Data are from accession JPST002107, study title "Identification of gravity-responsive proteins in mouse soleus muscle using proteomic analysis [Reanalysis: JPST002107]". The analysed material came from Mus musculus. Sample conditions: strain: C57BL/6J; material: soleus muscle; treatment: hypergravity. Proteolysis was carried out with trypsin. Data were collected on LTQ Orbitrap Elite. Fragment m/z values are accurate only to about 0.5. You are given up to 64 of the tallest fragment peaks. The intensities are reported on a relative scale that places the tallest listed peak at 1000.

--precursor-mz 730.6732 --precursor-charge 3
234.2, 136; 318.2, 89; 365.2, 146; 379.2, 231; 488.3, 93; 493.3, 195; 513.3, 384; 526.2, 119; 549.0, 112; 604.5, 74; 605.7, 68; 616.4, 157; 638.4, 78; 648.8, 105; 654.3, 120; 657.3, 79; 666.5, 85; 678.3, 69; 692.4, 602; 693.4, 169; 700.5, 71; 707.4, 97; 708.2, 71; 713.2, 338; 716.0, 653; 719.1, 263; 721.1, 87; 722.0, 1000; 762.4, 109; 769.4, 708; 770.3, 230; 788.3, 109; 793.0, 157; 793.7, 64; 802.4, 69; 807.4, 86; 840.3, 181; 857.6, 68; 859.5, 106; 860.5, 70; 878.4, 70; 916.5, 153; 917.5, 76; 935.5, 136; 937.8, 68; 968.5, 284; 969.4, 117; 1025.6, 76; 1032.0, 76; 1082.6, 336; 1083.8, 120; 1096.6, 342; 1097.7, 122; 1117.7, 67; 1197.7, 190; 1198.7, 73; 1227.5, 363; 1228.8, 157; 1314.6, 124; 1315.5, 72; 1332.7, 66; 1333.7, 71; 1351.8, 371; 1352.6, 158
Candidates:
* C[Pyro-carbamidomethyl]SSC[Carbamidomethyl]KRPITGGSGGGEGAGLGGGK, probability 0.35
* none of these, probability 0.65
Measured neutral mass: 2188.998 Da
Annotation: y4 or b3 at 318.2 | y6 at 488.3 | y13-18^2 at 493.3 | y8 at 616.4 | y22^3 at 654.3 | y17^2 or b13^2 at 666.5 | b6 at 762.4 | b16^2 at 788.3 | y19^2 at 793.0 | y10 at 802.4 | b17-18^2 at 807.4 | y11 at 859.5 | y11 isotope at 860.5 | y12 at 916.5 | y12 isotope at 917.5 | y15 at 1117.7 | y17-17 or b13-17 at 1314.6